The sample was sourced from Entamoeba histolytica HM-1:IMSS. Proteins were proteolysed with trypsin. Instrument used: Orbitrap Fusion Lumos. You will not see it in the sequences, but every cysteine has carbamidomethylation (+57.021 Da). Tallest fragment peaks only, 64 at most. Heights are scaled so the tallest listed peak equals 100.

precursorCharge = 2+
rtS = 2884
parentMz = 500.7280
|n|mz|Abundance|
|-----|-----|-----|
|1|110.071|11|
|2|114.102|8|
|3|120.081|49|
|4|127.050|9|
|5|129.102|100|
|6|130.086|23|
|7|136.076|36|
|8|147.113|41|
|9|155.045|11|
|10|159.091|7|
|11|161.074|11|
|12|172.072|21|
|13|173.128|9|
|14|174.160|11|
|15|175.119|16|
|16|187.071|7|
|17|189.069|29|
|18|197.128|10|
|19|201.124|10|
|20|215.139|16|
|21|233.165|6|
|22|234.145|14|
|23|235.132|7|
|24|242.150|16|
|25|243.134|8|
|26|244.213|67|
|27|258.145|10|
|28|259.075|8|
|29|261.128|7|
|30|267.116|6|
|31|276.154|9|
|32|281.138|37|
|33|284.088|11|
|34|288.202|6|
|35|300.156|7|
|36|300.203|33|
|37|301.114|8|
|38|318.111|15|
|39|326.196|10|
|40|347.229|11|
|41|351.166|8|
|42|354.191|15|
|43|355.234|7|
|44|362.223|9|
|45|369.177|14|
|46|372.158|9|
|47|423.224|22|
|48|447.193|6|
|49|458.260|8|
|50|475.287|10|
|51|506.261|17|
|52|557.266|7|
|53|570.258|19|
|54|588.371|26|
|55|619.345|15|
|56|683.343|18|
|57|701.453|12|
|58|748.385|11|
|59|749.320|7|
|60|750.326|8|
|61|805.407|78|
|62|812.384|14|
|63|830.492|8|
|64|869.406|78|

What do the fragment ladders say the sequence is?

The uncharged mass of the precursor at m/z 500.7280 (2+) is 999.441 Da.

The y-ion series, read from the C-terminus, with a start of 19.018 (water plus a proton):
y1 147.113: +128.095 = K
y2 276.154: +129.041 = E
y3 423.224: +147.070 = F
y4 570.258: +147.034 = M(+15.99)
y5 683.343: +113.085 = L/I
y6 812.384: +129.041 = E
y7 869.406: +57.022 = G
Last y -> MH+ (whole peptide): 131.04 = M

b ladder (N-terminus first), start = proton (1.007):
b2 189.069: +188.062 = a gap consistent with G + M, or S + T
b3 318.111: +129.042 = E

Record: peptide MGEIM[Oxidation]FEK, matched; mass 999.441 Da, calculated. The steps do not tell L from I, so the letters chosen there are not shown by the ladders.

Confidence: 0.99
Fragment ions: F immonium (120.081); y1-H2O (129.102); y1-NH3 (130.086); y1 (147.113); a2 (161.074); b2 (189.069); y2-H2O (258.145); y2 (276.154); int(GEI) (300.156); b3 (318.111); y3 (423.224); int(GEIM[Oxidation]) (447.193); y4-CH4SO (506.261); y4 (570.258); y5-CH4SO (619.345); y5 (683.343); y6-CH4SO (748.385); y7-CH4SO (805.407); y6 (812.384); y7 (869.406)
Apparently also in the isolation window: GNELIQISK (2+, m/z 501.29): b2 (172.072); y2 (234.145); b3 (301.114); y3 (347.229); y4 (475.287); y5 (588.371); y6 (701.453); y7 (830.492)